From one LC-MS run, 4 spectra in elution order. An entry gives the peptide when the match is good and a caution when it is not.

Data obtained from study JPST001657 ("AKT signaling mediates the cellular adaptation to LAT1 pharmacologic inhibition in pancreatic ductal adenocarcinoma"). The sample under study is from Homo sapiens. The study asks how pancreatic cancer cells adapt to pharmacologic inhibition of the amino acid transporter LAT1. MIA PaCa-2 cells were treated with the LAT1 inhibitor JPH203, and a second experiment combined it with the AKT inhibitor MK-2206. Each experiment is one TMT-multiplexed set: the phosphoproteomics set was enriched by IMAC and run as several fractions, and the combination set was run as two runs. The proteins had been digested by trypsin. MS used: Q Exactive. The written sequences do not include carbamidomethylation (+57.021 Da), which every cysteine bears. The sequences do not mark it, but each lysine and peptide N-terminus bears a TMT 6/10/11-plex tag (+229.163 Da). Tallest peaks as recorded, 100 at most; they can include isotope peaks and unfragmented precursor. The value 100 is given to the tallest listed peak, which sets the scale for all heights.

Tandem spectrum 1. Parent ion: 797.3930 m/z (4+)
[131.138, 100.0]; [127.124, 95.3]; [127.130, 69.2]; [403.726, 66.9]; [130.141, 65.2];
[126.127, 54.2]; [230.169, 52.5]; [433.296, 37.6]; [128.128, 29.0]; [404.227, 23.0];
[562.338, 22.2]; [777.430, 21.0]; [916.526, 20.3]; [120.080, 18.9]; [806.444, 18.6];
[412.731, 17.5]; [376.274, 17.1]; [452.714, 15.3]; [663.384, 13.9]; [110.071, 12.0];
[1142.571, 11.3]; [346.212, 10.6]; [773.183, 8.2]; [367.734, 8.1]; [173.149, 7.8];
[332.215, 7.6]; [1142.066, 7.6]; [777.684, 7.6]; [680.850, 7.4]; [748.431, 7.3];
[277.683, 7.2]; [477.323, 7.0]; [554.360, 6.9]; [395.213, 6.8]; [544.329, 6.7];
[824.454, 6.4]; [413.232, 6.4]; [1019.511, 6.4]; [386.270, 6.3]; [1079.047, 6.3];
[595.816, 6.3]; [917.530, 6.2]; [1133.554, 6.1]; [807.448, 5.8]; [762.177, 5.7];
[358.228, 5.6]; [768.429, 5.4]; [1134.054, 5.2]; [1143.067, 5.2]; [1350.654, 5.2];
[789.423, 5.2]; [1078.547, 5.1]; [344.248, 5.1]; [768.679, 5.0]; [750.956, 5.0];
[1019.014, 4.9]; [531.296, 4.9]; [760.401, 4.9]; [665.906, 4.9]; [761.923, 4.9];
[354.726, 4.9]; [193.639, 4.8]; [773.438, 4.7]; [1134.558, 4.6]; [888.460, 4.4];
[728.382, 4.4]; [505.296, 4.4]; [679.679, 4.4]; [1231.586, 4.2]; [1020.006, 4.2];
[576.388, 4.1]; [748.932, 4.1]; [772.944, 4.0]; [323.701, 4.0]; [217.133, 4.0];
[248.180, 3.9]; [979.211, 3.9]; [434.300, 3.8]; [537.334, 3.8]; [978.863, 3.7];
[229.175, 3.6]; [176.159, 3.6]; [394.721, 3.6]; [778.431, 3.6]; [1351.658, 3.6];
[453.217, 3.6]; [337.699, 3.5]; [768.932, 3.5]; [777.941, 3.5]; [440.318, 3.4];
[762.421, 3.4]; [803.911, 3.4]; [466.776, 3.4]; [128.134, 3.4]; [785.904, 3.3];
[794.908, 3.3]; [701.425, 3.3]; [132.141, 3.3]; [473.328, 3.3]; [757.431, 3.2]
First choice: RVS[Phospho]HDPFAQQRPYENFQNTEGK [99%]
Matched intensity: 74%; Bonds covered: 7 of 21; Observed mass: 3185.543 Da; Order not fixed by the main ion series: V2-D5, P6-Q17
Marked peaks:
m/z 131.138: tag reporter
m/z 127.124: tag reporter
m/z 127.130: tag reporter
m/z 403.726: b5-H3PO4²⁺
m/z 130.141: tag reporter
m/z 126.127: tag reporter
m/z 230.169: whole tag
m/z 433.296: y2
m/z 128.128: tag reporter
m/z 404.227: b5-H3PO4²⁺ 13C
m/z 562.338: y3
m/z 777.430: y5
m/z 120.080: F immonium
m/z 806.444: b5-H3PO4
m/z 376.274: y1
m/z 452.714: b5²⁺
m/z 663.384: y4
m/z 110.071: H immonium
m/z 1142.571: y17²⁺ 13C
m/z 346.212: b4-H3PO4²⁺
m/z 1142.066: y17²⁺
m/z 277.683: b3-H3PO4²⁺
m/z 554.360: b3-H3PO4
m/z 544.329: y3-H2O
m/z 1019.511: b15-H3PO4²⁺ 13C
m/z 386.270: b1
m/z 1133.554: y17-NH3²⁺
m/z 807.448: b5-H3PO4 13C
m/z 1134.054: y17-NH3²⁺ 13C
m/z 1143.067: y17²⁺ 13C2
m/z 1019.014: b15-H3PO4²⁺
m/z 760.401: y5-NH3
m/z 193.639: b1²⁺
m/z 1134.558: y17-NH3²⁺ 13C2
m/z 888.460: y6-NH3
m/z 728.382: PFAQQR internal
m/z 1020.006: b15-H3PO4²⁺ 13C2
m/z 434.300: y2 13C
m/z 778.431: y5 13C
m/z 453.217: b5²⁺ 13C
m/z 128.134: tag reporter
m/z 132.141: tag reporter 13C

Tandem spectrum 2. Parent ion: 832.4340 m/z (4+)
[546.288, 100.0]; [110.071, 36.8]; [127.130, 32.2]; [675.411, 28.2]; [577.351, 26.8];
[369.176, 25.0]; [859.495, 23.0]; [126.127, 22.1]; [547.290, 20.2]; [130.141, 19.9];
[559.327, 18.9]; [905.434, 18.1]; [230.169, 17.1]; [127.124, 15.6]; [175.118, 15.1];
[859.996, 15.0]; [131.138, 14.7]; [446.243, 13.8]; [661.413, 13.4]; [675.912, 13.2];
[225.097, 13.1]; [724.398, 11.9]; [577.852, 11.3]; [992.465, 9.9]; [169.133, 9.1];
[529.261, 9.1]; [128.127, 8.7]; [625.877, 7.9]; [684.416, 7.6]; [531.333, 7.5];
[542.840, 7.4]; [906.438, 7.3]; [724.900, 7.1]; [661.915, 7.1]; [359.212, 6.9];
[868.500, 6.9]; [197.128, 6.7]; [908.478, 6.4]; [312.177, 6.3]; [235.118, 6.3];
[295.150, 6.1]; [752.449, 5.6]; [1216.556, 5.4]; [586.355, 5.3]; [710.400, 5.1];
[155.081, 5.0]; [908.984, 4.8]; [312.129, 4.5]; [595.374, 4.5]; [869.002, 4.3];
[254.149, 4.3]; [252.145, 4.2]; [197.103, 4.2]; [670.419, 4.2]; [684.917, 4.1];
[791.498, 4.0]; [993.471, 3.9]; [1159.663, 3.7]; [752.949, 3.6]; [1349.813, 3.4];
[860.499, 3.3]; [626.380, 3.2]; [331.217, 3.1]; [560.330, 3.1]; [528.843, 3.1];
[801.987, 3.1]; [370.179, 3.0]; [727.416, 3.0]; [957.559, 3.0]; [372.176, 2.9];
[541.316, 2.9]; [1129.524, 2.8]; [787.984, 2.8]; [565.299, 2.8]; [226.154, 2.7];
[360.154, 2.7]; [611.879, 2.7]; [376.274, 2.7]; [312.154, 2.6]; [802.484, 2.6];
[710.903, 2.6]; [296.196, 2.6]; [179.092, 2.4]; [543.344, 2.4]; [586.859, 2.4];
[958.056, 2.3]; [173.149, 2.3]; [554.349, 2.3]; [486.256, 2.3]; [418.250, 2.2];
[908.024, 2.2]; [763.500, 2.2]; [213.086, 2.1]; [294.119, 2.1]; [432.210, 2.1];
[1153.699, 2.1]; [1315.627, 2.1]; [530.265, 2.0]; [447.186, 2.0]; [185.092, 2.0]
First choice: ESIPAKS[Phospho]PVPGVDPVVSHSPFDPHHR [99%]
Matched intensity: 88%; Bonds covered: 15 of 25; Observed mass: 3325.707 Da; Order not fixed by the main ion series: P4-A5, S7-V9, P10-D13, P14-V15, P20-D22, P23-H24
Marked peaks:
m/z 546.288: y4
m/z 110.071: H immonium
m/z 127.130: tag reporter
m/z 675.411: b9-H3PO4²⁺
m/z 577.351: b7-H3PO4²⁺
m/z 369.176: PGVD internal
m/z 859.495: b13-H3PO4²⁺
m/z 126.127: tag reporter
m/z 547.290: y4 13C
m/z 130.141: tag reporter
m/z 559.327: b3
m/z 905.434: y7
m/z 230.169: whole tag
m/z 127.124: tag reporter
m/z 175.118: y1
m/z 859.996: b13-H3PO4²⁺ 13C
m/z 131.138: tag reporter
m/z 446.243: b2
m/z 675.912: b9-H3PO4²⁺ 13C
m/z 225.097: SH internal
m/z 724.398: b9²⁺
m/z 577.852: b7-H3PO4²⁺ 13C
m/z 992.465: y8
m/z 169.133: PV-CO internal
m/z 529.261: y4-NH3
m/z 128.127: tag reporter
m/z 625.877: b8-H3PO4²⁺
m/z 531.333: a3
m/z 542.840: b6²⁺
m/z 906.438: y7 13C
m/z 724.900: b9²⁺ 13C
m/z 359.212: b1
m/z 197.128: PV internal
m/z 908.478: b13²⁺
m/z 312.177: y2
m/z 235.118: PH internal
m/z 295.150: y2-NH3
m/z 752.449: b11-H3PO4²⁺
m/z 1216.556: y10
m/z 155.081: PG internal
m/z 908.984: b13²⁺ 13C
m/z 312.129: SHS internal
m/z 254.149: VPG internal
m/z 197.103: SH-CO internal
m/z 993.471: y8 13C
m/z 752.949: b11-H3PO4²⁺ 13C
m/z 1349.813: b9-H3PO4
m/z 860.499: b13-H3PO4²⁺ 13C2
m/z 626.380: b8-H3PO4²⁺ 13C
m/z 331.217: a1
m/z 560.330: b3 13C
m/z 801.987: b12-H3PO4²⁺
m/z 370.179: PGVD internal 13C
m/z 727.416: b5
m/z 957.559: b15-H3PO4²⁺
m/z 372.176: PHH internal
m/z 541.316: b3-H2O
m/z 1129.524: y9
m/z 565.299: PVPGVD internal
m/z 360.154: PFD internal
m/z 312.154: VDP internal
m/z 802.484: b12-H3PO4²⁺ 13C
m/z 296.196: PVV internal
m/z 543.344: b6²⁺ 13C
m/z 958.056: b15-H3PO4²⁺ 13C
m/z 418.250: a2
m/z 908.024: b14-H3PO4²⁺
m/z 213.086: DP internal
m/z 294.119: SHS-H2O internal
m/z 432.210: y3-NH3
m/z 1153.699: b7-H3PO4
m/z 1315.627: y11
m/z 530.265: y4-NH3 13C
m/z 447.186: SPFD internal
m/z 185.092: SP internal

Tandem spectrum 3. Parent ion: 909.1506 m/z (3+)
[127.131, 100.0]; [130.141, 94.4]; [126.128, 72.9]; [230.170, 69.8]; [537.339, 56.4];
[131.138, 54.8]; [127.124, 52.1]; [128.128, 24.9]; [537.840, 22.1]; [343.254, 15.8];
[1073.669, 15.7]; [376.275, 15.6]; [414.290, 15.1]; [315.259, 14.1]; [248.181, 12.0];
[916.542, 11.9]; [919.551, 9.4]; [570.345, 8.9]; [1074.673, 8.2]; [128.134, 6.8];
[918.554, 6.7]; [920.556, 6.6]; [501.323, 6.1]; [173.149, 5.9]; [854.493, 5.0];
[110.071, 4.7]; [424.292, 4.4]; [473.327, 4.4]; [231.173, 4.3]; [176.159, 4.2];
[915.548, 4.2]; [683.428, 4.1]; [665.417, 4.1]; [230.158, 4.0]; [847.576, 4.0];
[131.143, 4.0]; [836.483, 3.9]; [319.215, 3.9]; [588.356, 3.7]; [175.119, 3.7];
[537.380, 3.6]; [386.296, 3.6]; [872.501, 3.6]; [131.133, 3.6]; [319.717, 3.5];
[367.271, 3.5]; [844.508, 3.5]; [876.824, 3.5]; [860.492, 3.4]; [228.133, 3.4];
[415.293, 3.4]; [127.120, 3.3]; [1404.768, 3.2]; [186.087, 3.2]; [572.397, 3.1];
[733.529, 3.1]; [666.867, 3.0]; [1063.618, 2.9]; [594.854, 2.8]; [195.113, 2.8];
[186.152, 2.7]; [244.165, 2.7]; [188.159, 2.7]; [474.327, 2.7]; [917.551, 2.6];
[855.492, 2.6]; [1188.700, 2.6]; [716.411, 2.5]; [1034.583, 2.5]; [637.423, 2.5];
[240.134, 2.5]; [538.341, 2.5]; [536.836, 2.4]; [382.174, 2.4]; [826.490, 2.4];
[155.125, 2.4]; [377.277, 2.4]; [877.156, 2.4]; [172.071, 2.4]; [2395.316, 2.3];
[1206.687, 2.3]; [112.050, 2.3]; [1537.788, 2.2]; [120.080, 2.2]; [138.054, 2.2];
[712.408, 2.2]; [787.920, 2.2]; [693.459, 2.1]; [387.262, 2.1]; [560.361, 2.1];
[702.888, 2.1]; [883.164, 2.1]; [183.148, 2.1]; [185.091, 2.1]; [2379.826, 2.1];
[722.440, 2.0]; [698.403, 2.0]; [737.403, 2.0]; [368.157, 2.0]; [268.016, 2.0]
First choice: LASS[Phospho]LGNLNAATDDPENKK [70%]; else LASSLGNLNAAT[Phospho]DDPENKK [25%]
Observed mass: 2724.430 Da
Marked peaks (top candidate):
m/z 127.131: tag reporter
m/z 130.141: tag reporter
m/z 126.128: tag reporter
m/z 230.170: whole tag
m/z 537.339: y5²⁺
m/z 131.138: tag reporter
m/z 127.124: tag reporter
m/z 128.128: tag reporter
m/z 537.840: y5²⁺ 13C
m/z 343.254: b1
m/z 1073.669: y5
m/z 376.275: y1
m/z 414.290: b2
m/z 315.259: a1
m/z 570.345: b4-H3PO4
m/z 1074.673: y5 13C
m/z 128.134: tag reporter
m/z 501.323: b3
m/z 854.493: b7-H3PO4
m/z 424.292: y3²⁺
m/z 473.327: a3
m/z 231.173: whole tag 13C
m/z 683.428: b5-H3PO4
m/z 847.576: y3
m/z 131.143: tag reporter
m/z 386.296: a2
m/z 131.133: tag reporter
m/z 367.271: y2²⁺
m/z 228.133: NL internal
m/z 415.293: b2 13C
m/z 127.120: tag reporter
m/z 1404.768: y8
m/z 186.087: NA internal
m/z 733.529: y2
m/z 594.854: y6²⁺
m/z 474.327: a3 13C
m/z 855.492: b7-H3PO4 13C
m/z 1188.700: y6
m/z 538.341: y5²⁺ 13C2
m/z 377.277: y1 13C
m/z 172.071: GN internal
m/z 702.888: y8²⁺
m/z 698.403: PENK internal

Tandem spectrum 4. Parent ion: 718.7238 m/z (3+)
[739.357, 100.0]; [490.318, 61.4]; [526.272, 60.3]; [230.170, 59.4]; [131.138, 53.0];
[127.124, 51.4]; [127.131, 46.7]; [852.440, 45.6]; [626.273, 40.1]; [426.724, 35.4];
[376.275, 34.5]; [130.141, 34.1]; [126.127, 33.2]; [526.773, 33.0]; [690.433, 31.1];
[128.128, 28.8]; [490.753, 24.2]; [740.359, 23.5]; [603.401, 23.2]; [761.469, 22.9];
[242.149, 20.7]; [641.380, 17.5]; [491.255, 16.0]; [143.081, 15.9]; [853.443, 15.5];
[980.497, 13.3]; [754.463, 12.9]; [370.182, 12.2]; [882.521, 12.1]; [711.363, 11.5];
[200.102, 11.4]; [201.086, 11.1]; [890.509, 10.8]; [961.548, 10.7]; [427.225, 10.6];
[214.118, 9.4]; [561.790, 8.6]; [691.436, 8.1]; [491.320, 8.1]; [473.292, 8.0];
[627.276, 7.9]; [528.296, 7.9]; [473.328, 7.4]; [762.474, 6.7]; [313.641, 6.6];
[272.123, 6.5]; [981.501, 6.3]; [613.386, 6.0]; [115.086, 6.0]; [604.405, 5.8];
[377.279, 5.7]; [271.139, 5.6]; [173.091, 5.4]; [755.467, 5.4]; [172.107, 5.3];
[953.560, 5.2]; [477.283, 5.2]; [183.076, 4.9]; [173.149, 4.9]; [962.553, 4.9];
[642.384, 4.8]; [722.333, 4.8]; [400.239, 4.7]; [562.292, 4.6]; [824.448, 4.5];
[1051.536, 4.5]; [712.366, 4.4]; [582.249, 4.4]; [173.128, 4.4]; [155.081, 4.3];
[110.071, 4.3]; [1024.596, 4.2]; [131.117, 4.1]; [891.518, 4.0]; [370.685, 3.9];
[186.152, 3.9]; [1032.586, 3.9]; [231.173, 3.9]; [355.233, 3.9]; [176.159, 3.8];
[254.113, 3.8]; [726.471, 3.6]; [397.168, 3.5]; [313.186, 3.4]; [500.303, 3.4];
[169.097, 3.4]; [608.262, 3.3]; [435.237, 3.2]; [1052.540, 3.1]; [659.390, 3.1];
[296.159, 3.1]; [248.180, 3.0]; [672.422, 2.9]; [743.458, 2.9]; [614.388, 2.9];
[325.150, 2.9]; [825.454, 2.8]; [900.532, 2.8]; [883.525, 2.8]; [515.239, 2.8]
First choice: S[Phospho]TQLLQAAAAEASLNK [95%]; else ST[Phospho]QLLQAAAAEASLNK [5%]
Matched intensity: 78%; Bonds covered: 14 of 15; Observed mass: 2153.150 Da; Order not fixed by the main ion series: T2-Q3
Marked peaks (top candidate):
m/z 739.357: b4
m/z 490.318: y2
m/z 230.170: whole tag
m/z 131.138: tag reporter
m/z 127.124: tag reporter
m/z 127.131: tag reporter
m/z 852.440: b5
m/z 626.273: b3
m/z 376.275: y1
m/z 130.141: tag reporter
m/z 126.127: tag reporter
m/z 690.433: y4
m/z 128.128: tag reporter
m/z 740.359: b4 13C
m/z 603.401: y3
m/z 761.469: y5
m/z 242.149: QL internal
m/z 641.380: b4-H3PO4
m/z 143.081: AA internal
m/z 853.443: b5 13C
m/z 980.497: b6
m/z 754.463: b5-H3PO4
m/z 882.521: b6-H3PO4
m/z 711.363: a4
m/z 200.102: QA internal
m/z 201.086: AE internal
m/z 890.509: y6
m/z 961.548: y7
m/z 214.118: AAA internal
m/z 691.436: y4 13C
m/z 491.320: y2 13C
m/z 473.292: y2-NH3
m/z 627.276: b3 13C
m/z 528.296: b3-H3PO4
m/z 762.474: y5 13C
m/z 272.123: AAE internal
m/z 981.501: b6 13C
m/z 115.086: AA-CO internal
m/z 604.405: y3 13C
m/z 377.279: y1 13C
m/z 271.139: QAA internal
m/z 173.091: AE-CO internal
m/z 755.467: b5-H3PO4 13C
m/z 172.107: QA-CO internal
m/z 953.560: b7-H3PO4
m/z 183.076: AE-H2O internal
m/z 962.553: y7 13C
m/z 642.384: b4-H3PO4 13C
m/z 722.333: b4-NH3
m/z 400.239: b2-H3PO4
m/z 824.448: a5
m/z 1051.536: b7
m/z 712.366: a4 13C
m/z 1024.596: b8-H3PO4
m/z 891.518: y6 13C
m/z 1032.586: y8
m/z 231.173: whole tag 13C
m/z 355.233: QLL internal
m/z 254.113: AAE-H2O internal
m/z 397.168: b1
m/z 313.186: LQA internal
m/z 608.262: b3-H2O
m/z 1052.540: b7 13C
m/z 672.422: y4-H2O
m/z 743.458: y5-H2O
m/z 825.454: a5 13C
m/z 883.525: b6-H3PO4 13C